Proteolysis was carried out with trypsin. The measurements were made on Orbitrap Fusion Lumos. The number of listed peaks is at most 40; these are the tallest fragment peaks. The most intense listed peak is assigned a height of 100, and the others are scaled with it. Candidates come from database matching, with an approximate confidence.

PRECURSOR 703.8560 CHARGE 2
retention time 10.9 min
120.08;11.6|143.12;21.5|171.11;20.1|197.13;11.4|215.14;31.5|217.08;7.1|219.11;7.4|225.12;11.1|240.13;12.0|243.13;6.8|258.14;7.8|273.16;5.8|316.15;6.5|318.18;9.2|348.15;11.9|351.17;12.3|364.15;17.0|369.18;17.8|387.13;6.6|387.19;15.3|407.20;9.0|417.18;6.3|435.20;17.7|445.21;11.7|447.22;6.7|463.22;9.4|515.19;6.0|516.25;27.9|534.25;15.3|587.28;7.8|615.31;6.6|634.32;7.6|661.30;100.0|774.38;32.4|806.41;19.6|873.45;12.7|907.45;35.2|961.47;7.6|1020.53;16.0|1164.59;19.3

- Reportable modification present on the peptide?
  Yes, modified as follows: carbamidomethylation on C10.

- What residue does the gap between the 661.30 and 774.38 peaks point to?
  Gap 113.08: leucine or isoleucine (L/I), residue mass 113.08.

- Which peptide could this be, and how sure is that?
  AVTDFVIPEC(cam)QK
Certainty: confident, 99%

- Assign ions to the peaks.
  y5 (661.30), y6 (774.38), b5-18 (516.25), a2 (143.12), b2 (171.11), b4-18 (369.18), y3 (435.20), int(TDF) (364.15), y8 (1020.53), b4 (387.19), b5 (534.25), y7 (873.45), immonium F (120.08), int(VTDF) (463.22), y2-17 (258.14), int(TD) (217.08), int(PEC(cam)) (387.13), b6-18 (615.31), int(VTD) (316.15), int(PEC(cam)Q) (515.19)

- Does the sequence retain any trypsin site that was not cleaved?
  It has none.